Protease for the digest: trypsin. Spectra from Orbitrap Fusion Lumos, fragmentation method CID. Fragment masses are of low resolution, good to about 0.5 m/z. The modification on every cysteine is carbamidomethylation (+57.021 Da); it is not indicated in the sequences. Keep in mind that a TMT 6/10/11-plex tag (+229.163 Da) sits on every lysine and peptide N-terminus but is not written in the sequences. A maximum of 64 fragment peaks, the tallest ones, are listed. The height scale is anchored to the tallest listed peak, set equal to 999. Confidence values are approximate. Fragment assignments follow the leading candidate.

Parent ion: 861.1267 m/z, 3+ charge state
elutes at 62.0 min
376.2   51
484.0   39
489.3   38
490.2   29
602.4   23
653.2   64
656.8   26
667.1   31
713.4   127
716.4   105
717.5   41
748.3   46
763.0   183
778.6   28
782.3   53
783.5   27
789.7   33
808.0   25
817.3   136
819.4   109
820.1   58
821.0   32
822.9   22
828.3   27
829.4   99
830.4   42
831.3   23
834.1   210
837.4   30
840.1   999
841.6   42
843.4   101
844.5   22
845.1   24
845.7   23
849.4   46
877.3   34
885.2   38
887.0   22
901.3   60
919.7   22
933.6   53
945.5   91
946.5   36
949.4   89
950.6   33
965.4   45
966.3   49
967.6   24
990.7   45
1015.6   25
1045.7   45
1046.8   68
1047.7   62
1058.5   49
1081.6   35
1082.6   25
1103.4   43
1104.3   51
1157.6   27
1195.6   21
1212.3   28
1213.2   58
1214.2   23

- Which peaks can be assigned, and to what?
  376.2 -> y1 +K | 489.3 -> y2 +L | 602.4 -> y3 +L | 716.4 -> y4 +N | 829.4 -> y5 +L | 1081.6 -> y7 +DH | 817.3 -> y12++ | 945.5 -> y14++ +QE | 820.1 -> b5 | 949.4 -> b6 +E | 717.5 -> y4 isotope | 821.0 -> b5 isotope | 830.4 -> y5 isotope | 1082.6 -> y7 isotope

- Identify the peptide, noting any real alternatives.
  M(ox)DAEQEPNVQLDHLNLLK
Assignment confidence: 99%

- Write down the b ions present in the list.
  b5 and b6.

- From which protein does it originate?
  Nucleobindin-1 (NUCB1, A0A8D0R5B8), residues 116 to 133.

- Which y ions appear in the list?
  y1, y2, y3, y4, y5, y7, y12 and y14.

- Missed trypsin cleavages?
  None present.